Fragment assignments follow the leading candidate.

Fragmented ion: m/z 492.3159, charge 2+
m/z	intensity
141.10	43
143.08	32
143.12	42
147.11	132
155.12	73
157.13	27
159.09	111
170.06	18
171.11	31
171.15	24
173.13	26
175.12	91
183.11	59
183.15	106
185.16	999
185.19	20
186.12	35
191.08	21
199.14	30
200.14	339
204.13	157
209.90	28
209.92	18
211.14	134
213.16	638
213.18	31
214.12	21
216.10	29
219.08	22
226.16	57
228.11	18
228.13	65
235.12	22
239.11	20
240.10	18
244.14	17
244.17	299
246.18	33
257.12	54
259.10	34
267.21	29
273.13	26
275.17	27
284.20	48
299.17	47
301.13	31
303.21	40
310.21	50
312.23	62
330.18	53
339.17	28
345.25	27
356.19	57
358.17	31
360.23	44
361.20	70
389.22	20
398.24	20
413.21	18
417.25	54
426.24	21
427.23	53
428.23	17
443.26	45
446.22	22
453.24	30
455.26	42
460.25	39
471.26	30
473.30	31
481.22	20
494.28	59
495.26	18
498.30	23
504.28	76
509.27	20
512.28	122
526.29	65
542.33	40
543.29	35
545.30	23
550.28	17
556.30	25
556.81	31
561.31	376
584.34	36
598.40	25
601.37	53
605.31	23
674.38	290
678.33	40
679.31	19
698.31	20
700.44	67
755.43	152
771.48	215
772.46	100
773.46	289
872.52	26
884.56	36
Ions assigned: 147.11 [y1+ +K], 246.18 [y2+ +V], 345.25 [y3+ +V], 473.30 [y4+ +Q], 601.37 [y5+ +Q], 700.44 [y6+ +V], 771.48 [y7+ +A], 884.56 [y8+ +L], 213.16 [b2+ +VL], 284.20 [b3+ +A], 584.34 [y5-NH3+], 185.16 [a2+], 299.17 [internal-AVQ], 356.19 [internal-VQQ], 427.23 [internal-AVQQ], 455.26 [internal-VQQV]
Plausible peptides:
  VLAVQQVVK: 0.99
Modified residues: none; Calculated monoisotopic mass: 982.6175 Da; Bond coverage: 8 of 8; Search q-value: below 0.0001; Protein: Izumo sperm-egg fusion protein 3 (IZUMO3, Q5VZ72); Species: Homo sapiens; Observed mass: 982.617 Da; Order taken from the database: none
Likely also present: LVVLGSGGVGK, charge 2, m/z 493.31; its peaks: 204.13 [y2+], 303.21 [y3+], 360.23 [y4+], 417.25 [y5+], 504.28 [y6+], 674.38 [y8+], 872.52 [y10+]

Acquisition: The sample analysed here came from Homo sapiens. Proteins were subjected to digestion with trypsin. The mass spectrometer used for acquisition was Q Exactive HF.